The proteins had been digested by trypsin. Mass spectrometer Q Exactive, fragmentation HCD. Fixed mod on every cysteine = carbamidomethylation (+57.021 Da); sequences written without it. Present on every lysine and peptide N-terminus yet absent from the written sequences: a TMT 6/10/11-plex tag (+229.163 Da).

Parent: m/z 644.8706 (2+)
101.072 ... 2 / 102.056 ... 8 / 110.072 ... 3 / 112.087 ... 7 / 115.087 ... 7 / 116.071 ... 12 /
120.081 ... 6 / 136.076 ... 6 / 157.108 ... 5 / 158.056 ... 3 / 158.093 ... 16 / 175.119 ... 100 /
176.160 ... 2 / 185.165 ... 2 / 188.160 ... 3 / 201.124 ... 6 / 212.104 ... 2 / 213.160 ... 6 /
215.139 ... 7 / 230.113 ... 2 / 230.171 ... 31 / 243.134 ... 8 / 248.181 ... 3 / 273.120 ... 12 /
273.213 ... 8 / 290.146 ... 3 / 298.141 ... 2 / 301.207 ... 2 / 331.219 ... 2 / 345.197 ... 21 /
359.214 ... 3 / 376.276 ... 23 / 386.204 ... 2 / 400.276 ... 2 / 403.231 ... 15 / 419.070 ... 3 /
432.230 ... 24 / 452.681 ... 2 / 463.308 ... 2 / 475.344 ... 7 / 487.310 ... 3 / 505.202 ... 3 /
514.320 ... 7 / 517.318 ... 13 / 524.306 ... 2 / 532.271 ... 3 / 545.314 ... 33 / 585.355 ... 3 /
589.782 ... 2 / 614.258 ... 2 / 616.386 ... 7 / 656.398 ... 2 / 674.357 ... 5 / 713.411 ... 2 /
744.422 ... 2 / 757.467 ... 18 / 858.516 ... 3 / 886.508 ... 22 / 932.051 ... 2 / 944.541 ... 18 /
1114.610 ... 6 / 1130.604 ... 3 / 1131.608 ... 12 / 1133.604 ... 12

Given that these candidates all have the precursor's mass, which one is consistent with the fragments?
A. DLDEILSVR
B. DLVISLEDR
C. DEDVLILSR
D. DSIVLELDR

Option: D; peptide: DSIVLELDR.

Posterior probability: 99%
Peak annotations:
  175.119 y1
  545.314 b3
  230.171 intact tag
  432.230 b2
  886.508 b6
  345.197 b1
  757.467 b5
  944.541 y8
  158.093 y1-17
  403.231 y3
  517.318 a3
  273.120 y2-17
  243.134 int(LE)
  102.056 imm(E)
  112.087 imm(R-17)
  215.139 int(LE-28)
  201.124 int(SI)
  1114.610 b8
  213.160 int(IV)
  157.108 y1-18
  290.146 y2
  532.271 y4
  858.516 a6
  386.204 y3-17
  185.165 int(IV-28)
  744.422 y6